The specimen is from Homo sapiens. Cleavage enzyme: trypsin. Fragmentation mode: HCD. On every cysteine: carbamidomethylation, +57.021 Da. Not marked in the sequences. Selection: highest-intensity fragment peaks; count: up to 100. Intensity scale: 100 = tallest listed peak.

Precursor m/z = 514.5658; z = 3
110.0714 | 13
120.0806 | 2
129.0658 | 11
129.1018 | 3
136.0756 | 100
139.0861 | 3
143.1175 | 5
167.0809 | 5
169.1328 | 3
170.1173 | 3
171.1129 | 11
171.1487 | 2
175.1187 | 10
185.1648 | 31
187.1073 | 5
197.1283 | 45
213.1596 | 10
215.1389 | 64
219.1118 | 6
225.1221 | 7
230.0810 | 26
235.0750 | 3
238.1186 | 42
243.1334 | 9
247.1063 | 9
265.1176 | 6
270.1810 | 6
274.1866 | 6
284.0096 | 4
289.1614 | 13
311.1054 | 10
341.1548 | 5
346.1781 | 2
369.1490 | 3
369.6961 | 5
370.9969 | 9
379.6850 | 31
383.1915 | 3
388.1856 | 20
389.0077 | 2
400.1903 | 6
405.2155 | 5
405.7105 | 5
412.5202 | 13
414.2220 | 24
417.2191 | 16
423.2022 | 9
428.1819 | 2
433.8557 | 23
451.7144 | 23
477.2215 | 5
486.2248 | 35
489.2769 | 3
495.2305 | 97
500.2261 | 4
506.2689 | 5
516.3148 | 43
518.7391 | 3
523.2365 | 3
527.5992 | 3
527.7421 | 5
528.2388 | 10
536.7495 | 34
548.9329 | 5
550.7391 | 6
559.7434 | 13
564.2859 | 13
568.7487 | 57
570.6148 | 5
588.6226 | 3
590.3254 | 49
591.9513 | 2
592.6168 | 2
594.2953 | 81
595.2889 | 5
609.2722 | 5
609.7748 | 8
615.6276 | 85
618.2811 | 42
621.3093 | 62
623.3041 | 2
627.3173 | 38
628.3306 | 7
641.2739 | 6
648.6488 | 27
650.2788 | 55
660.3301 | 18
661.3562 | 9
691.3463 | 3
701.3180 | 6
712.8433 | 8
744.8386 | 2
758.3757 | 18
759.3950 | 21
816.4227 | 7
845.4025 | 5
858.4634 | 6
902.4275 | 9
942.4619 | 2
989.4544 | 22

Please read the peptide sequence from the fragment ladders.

The precursor at m/z 514.5658 with charge 3+ has a neutral mass of 1540.676 Da.

y ions read from the C-terminal end; the starting point is water plus a proton (19.018):
y1 175.1187: +156.1009 = R
y 289.1614: +114.0427 = a gap consistent with N, or G + G
y 417.2191: +128.0577 = Q
y 564.2859: +147.0668 = F
y 621.3093: +57.0234 = G
y 758.3757: +137.0664 = H
y 845.4025: +87.0268 = S
y 902.4275: +57.0250 = G
y 989.4544: +87.0269 = S
Delta (MH+ - last y): 552.23 = a gap, not read here

That gives {552.23}SGSHGFQ{114.0427}R; these steps do not settle the rest.

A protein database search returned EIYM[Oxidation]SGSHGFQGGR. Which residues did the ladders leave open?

- EIYM[Oxidation]: calculated 552.225, observed 552.23
- GG: calculated 114.043, observed 114.0427
Its calculated mass is 1540.673 Da, and the precursor gives 1540.676.

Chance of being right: 99%
Peaks accounted for: {"110.0714": "imm. H", "120.0806": "imm. F", "136.0756": "imm. Y", "175.1187": "y1", "215.1389": "a2", "225.1221": "b2-H2O", "235.0750": "M[Oxidation]S internal", "243.1334": "b2", "289.1614": "y3", "311.1054": "YM[Oxidation] internal", "369.1490": "SGSH internal", "379.6850": "y7(2+)", "388.1856": "b3-H2O", "400.1903": "y4-NH3", "417.2191": "y4", "423.2022": "y8(2+)", "433.8557": "y12(3+)", "451.7144": "y9(2+)", "486.2248": "y10-H2O(2+)", "495.2305": "y10(2+)", "536.7495": "y11-CH4SO(2+)", "559.7434": "y11-H2O(2+)", "564.2859": "y5", "568.7487": "y11(2+)", "618.2811": "y12-CH4SO(2+)", "621.3093": "y6", "641.2739": "y12-H2O(2+)", "650.2788": "y12(2+)", "758.3757": "y7", "845.4025": "y8", "902.4275": "y9", "989.4544": "y10"}